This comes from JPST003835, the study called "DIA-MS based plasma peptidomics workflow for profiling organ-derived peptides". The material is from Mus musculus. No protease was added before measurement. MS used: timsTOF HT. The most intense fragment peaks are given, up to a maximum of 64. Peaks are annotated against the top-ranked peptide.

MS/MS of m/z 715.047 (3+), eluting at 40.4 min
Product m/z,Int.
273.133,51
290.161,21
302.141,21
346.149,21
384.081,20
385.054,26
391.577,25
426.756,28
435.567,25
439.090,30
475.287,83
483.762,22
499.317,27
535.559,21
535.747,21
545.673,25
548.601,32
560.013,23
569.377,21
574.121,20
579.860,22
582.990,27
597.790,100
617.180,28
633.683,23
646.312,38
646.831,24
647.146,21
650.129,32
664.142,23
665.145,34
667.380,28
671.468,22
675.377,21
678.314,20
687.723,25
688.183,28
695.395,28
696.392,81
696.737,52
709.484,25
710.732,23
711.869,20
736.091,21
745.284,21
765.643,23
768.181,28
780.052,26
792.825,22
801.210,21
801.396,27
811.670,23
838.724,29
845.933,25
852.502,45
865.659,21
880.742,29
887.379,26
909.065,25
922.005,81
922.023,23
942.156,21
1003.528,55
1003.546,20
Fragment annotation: 597.790 (b10^2+), 475.287 (y8^2+), 922.005 (y16^2+), 1003.528 (y17^2+), 273.133 (a2), 852.502 (y7), 646.312 (b11^2+), 426.756 (y7^2+), 569.377 (y5)
Call: HYYGFRGEALPPWPRLLA
Chance of being right: 90%
Chemical formula: C104H147N27O23
Intensity explained: 26%
Backbone bonds with an ion: 5 of 17
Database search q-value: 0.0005
Protein: Mitochondrial coenzyme A transporter SLC25A42 (Slc25a42, Q8R0Y8)
Residues: 120-137
Organism: Mus musculus
Precursor neutral mass: 2142.119 Da
Order not fixed by the main ion series: Y3-L10, P12-W13, P14-A18